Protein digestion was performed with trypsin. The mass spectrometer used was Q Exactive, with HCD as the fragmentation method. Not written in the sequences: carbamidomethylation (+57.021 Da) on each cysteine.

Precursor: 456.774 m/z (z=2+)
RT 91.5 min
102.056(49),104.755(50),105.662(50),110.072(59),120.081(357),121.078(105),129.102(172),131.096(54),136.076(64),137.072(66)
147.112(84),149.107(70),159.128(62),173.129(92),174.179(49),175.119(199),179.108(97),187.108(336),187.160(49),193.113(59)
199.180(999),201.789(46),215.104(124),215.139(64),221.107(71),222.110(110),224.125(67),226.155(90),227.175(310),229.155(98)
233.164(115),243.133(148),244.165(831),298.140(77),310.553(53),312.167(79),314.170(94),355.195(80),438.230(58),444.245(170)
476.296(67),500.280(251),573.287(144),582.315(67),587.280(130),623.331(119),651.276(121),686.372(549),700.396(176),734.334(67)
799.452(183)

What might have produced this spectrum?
{"LLLEAEPK": 0.99}

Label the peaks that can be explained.
102.056 Imm-E; 129.102 y1-18; 147.112 y1; 199.180 a2; 215.139 internal LE-28; 226.155 y2-18; 227.175 b2; 243.133 internal LE; 244.165 y2; 298.140 internal AEP; 314.170 internal LEA; 355.195 y3-18; 444.245 y4; 573.287 y5; 686.372 y6; 799.452 y7

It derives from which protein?
Aldehyde dehydrogenase domain-containing protein (LOC112282856, A9S190), residues 284 to 291.

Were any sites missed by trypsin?
None present.